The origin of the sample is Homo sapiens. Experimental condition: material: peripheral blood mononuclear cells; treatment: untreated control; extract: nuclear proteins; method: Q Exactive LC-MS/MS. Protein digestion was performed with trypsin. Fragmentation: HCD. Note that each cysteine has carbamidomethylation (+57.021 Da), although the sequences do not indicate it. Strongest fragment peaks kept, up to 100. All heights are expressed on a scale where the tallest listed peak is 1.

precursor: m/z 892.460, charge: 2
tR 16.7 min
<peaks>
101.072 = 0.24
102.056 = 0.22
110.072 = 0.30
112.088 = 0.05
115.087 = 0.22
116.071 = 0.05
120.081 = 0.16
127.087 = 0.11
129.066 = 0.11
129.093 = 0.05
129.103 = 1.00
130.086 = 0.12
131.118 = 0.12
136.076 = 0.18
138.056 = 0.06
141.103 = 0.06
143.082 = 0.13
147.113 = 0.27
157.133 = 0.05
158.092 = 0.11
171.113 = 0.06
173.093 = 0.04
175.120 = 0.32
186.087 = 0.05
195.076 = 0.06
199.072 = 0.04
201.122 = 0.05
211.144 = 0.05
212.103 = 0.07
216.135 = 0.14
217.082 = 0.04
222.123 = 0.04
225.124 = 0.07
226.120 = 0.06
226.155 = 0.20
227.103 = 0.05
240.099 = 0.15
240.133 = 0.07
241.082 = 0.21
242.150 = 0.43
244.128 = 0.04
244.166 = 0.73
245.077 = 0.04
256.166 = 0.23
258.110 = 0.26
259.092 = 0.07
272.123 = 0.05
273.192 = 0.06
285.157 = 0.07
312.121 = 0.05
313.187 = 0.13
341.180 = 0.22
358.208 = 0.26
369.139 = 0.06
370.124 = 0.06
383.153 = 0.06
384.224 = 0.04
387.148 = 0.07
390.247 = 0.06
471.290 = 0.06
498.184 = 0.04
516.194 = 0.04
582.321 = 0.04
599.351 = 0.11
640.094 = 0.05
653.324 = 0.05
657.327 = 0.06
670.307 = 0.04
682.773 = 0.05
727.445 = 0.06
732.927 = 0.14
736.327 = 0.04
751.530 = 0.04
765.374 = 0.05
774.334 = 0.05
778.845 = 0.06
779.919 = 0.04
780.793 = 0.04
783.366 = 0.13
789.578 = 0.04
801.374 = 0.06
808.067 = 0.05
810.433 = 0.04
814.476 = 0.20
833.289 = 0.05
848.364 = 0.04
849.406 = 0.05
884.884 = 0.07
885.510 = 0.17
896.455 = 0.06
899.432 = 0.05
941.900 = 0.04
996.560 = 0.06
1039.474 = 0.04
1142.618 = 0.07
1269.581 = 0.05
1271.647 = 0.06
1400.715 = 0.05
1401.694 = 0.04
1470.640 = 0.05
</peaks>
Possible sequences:
1) AALQEEEQASKQINPK (99%)
Mods: none
Calculated mass: 1782.9112 Da
Explained intensity: 47%
Protein's organism: Homo sapiens
Precursor neutral mass: 1782.905 Da
Interpreted peaks: 147.113 y1+ | 244.166 y2+ | 358.208 y3+ | 471.290 y4+ | 599.351 y5+ | 727.445 y6+ | 814.476 y7+ | 885.510 y8+ | 1142.618 y10+ | 1271.647 y11+ | 1400.715 y12+ | 143.082 b2+ | 256.166 b3+ | 384.224 b4+ | 657.327 b12++ | 129.103 y1-H2O+ | 130.086 y1-NH3+ | 226.155 y2-H2O+ | 341.180 y3-NH3+ | 582.321 y5-NH3+ | 1039.474 b10-H2O+ | 115.087 a2+ | 313.187 ALQ internal | 369.139 QEE-H2O internal | 387.148 QEE internal | 516.194 QEEE internal | 101.072 imm Q | 102.056 imm E